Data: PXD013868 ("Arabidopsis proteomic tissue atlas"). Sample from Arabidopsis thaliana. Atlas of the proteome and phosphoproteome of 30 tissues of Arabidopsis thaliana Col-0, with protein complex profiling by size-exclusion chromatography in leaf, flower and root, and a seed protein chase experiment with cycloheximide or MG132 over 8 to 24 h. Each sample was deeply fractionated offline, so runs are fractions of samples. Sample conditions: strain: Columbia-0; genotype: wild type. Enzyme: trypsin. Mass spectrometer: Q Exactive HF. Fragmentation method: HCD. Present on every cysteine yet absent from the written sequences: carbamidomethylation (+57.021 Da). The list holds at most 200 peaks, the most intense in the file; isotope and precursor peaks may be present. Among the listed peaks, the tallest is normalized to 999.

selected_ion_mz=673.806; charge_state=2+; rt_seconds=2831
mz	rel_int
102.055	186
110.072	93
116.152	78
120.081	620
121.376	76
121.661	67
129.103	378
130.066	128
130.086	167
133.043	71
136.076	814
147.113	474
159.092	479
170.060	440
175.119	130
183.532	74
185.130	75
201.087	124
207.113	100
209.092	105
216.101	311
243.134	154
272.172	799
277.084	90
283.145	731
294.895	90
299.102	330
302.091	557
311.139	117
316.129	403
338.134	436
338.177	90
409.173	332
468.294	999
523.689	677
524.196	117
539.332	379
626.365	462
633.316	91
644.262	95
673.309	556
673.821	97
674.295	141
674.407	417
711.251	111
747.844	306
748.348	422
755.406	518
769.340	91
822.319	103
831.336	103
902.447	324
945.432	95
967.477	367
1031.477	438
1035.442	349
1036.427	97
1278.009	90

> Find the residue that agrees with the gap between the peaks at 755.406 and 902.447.
The residue mass of methionine (M) with oxidation is 147.035, which matches the gap of 147.041.

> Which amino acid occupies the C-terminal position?
R, arginine.

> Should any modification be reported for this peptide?
Yes, it carries oxidation on M4.

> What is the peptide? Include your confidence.
WEEM[Oxidation]ESAPVPR
ID confidence: 0.99

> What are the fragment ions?
imm(E) (102.055), imm(W) (159.092), y1+ (175.119), y2+ (272.172), b2+ (316.129), y4+ (468.294), y5+ (539.332), y6+ (626.365), y7+ (755.406), y8+ (902.447), y9+ (1031.477)

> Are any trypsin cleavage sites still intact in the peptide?
Missed sites: 0.

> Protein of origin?
Kelch repeat-containing protein At3g27220 (At3g27220, Q9LK31), residues 102 to 112 (shared; other genes: 1).

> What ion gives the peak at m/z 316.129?
m/z 316.129: b2+, the first 2 residues (WE), charge 1+.

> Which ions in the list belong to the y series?
y1, y2, y4, y5, y6, y7, y8 and y9.